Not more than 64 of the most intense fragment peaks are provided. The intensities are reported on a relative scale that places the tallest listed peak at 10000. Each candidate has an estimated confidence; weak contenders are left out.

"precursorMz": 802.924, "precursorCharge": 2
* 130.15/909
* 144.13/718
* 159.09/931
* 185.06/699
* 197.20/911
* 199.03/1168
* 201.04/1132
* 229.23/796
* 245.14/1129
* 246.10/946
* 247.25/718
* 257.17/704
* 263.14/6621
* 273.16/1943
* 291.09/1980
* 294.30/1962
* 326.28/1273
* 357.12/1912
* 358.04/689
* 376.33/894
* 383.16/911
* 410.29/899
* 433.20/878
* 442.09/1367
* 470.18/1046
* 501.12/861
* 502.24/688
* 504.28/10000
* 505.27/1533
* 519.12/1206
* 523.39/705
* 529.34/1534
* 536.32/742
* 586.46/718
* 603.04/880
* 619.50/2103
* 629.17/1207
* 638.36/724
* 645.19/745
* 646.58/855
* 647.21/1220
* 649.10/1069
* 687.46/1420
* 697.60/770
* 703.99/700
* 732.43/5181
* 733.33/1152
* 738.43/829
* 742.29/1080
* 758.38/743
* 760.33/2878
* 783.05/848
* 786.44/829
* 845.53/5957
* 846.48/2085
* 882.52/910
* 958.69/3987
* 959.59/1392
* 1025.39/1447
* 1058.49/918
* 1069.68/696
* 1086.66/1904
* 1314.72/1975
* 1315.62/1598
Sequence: [Acetyl]-TFC[Nethylmaleimide]QLILDPIFK
Conf.: leaning
Neutral mass: 1603.833 Da
Fragment assignments: 130.15 = y1-NH3, 144.13 = b1, 263.14 = a2, 273.16 = b2-H2O, 291.09 = b2, 294.30 = y2, 501.12 = b3-H2O, 504.28 = y4, 505.27 = y4 M+1, 519.12 = b3, 629.17 = b4-H2O, 647.21 = b4, 732.43 = y6, 733.33 = y6 M+1, 742.29 = b5-H2O, 760.33 = b5, 845.53 = y7, 846.48 = y7 M+1, 958.69 = y8, 959.59 = y8 M+1, 1069.68 = y9-NH3, 1086.66 = y9, 1314.72 = y10, 1315.62 = y10 M+1

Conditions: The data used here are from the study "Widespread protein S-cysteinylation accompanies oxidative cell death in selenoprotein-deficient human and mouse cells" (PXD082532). Organisms in this study: Homo sapiens and Mus musculus. Experimental condition: extract: in-gel tryptic digest. The proteins had been digested by trypsin. The mass spectrometer used was Orbitrap Fusion Lumos, with HCD as the fragmentation method. Fragment masses are of low resolution, good to about 0.5 m/z.